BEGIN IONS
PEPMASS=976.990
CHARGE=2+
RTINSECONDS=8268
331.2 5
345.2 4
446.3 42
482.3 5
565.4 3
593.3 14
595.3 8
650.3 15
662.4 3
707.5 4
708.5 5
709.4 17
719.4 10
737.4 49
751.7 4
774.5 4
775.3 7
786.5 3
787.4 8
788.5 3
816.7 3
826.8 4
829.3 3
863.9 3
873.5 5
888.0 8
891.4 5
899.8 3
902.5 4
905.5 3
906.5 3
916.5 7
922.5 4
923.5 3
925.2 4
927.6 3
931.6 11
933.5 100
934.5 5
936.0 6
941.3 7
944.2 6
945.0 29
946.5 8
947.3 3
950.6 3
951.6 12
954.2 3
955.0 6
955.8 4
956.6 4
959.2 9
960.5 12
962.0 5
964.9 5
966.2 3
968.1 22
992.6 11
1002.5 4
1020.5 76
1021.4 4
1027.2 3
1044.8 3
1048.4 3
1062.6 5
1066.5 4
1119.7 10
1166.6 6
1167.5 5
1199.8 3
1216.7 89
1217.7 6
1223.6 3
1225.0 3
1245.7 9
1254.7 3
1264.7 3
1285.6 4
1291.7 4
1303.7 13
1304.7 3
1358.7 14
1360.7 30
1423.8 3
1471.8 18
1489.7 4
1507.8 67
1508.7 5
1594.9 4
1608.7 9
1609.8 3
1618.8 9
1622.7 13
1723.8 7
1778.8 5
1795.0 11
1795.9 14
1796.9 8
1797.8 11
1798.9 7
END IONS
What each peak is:
mz,ion
482.3,y3 +FC(cam)R
595.3,y4 +I
708.5,y5 +I
933.5,y7 +PQ
1062.6,y8 +E
1119.7,y9 +G
1216.7,y10 +P
1303.7,y11 +S
1360.7,y12 +G
1507.8,y13 +F
1622.7,y14 +D
331.2,b1 +(tmt)-T
446.3,b2 +D
593.3,b3 +F
650.3,b4 +G
737.4,b5 +S
891.4,b7 +PG
1020.5,b8 +E
1245.7,b10 +PQ
1358.7,b11 +I
1471.8,b12 +I
1618.8,b13 +F
1778.8,b14 +C(cam)
916.5,y7-NH3
1285.6,y11-H2O
1489.7,y13-H2O
719.4,b5-H2O
873.5,b7-H2O
1002.5,b8-H2O
565.4,a3
709.4,a5
992.6,a8
968.1,precursor-H2O++
934.5,y7 M+1
1021.4,b8 M+1
1304.7,y11 M+1
1508.7,y13 M+1
Best match: (tmt)-TDFGSPGEPQIIFC(cam)R
Reliability: 99%
Alternatives: none in contention
Modifications: a TMT 6/10/11-plex tag on the N-terminus and carbamidomethylation on C14; Elemental formula: C84[13C]4H134N21[15N]O26S; Calculated monoisotopic mass: 1951.9665 Da; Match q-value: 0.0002; Protein match: Receptor-type tyrosine-protein phosphatase C (PTPRC, P08575); Observed mass: 1951.965 Da

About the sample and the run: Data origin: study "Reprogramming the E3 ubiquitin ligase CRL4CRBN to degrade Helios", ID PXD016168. Sample: Homo sapiens. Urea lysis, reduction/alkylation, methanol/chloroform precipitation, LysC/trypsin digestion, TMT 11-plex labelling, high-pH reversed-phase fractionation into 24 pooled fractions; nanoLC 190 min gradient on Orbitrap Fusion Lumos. Experimental condition: run type: fraction series; strain: Jurkat; material: cells; health: T-cell acute lymphoblastic leukemia cell line; time: 4 hours; tmt channels: vehicle (DMSO) x3, ALV1 1 µM, ALV2 1 µM; fraction: 22. enzyme=trypsin. Fragmentation: CID; instrument: Orbitrap Fusion Lumos. Fragment masses are of low resolution, good to about 0.5 m/z.